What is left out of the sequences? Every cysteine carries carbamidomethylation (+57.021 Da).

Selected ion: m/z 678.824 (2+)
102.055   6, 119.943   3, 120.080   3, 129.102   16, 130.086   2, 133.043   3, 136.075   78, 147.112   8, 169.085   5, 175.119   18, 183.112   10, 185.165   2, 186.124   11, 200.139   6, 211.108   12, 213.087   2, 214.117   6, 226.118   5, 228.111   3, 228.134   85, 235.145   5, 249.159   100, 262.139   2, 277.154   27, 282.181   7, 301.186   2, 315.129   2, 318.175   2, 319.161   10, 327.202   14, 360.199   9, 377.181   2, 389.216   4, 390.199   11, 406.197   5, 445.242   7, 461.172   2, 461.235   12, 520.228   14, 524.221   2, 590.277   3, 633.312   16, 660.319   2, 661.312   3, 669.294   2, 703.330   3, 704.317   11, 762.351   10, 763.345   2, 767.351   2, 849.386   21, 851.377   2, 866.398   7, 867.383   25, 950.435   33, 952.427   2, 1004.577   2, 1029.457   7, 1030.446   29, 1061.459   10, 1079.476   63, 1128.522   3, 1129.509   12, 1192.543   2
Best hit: INVYYNEAAGN[Deamidated]K [0.99]
PTMs: deamidation on N11
Chemical formula: C60H89N15O21
Monoisotopic mass: 1355.6357 Da
Cleavages seen: 10 of 11
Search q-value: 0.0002
Residues the ladder does not order: I1-N2
Assigned peaks:
102.055   6 immonium E, 119.943   3 ?, 120.080   3 ?, 129.102   16 y1-H2O, 130.086   2 y1-NH3, 133.043   3 ?, 136.075   78 immonium Y, 147.112   8 y1, 169.085   5 ?, 175.119   18 ?, 183.112   10 ?, 185.165   2 ?, 186.124   11 internal NV-CO, 200.139   6 a2, 211.108   12 b2-NH3, 213.087   2 ?, 214.117   6 internal NV, 226.118   5 ?, 228.111   3 ?, 228.134   85 b2, 235.145   5 ?, 249.159   100 ?, 262.139   2 y2, 277.154   27 ?, 282.181   7 ?, 301.186   2 ?, 315.129   2 internal NEA, 318.175   2 ?, 319.161   10 y3, 327.202   14 b3, 360.199   9 ?, 377.181   2 internal NVY, 389.216   4 ?, 390.199   11 y4, 406.197   5 ?, 445.242   7 ?, 461.172   2 ?, 461.235   12 y5, 520.228   14 ?, 524.221   2 ?, 590.277   3 y6, 633.312   16 ?, 660.319   2 ?, 661.312   3 ?, 669.294   2 ?, 703.330   3 ?, 704.317   11 y7, 762.351   10 ?, 763.345   2 ?, 767.351   2 ?, 849.386   21 ?, 851.377   2 ?, 866.398   7 ?, 867.383   25 y8, 950.435   33 ?, 952.427   2 ?, 1004.577   2 ?, 1029.457   7 ?, 1030.446   29 y9, 1061.459   10 ?, 1079.476   63 ?, 1128.522   3 ?, 1129.509   12 y10, 1192.543   2 ?

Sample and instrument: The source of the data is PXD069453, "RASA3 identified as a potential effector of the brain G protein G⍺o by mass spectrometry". This one is from Mus musculus. Sample conditions: material: whole brain lysate immunoprecipitate; treatment: anti-Gαo IP, GTPγS; dose: 100 µM nucleotide; extract: gel plug in-gel tryptic digest. The enzyme used for digestion was trypsin. The mass spectrometer used was Q Exactive Plus, with HCD as the fragmentation method.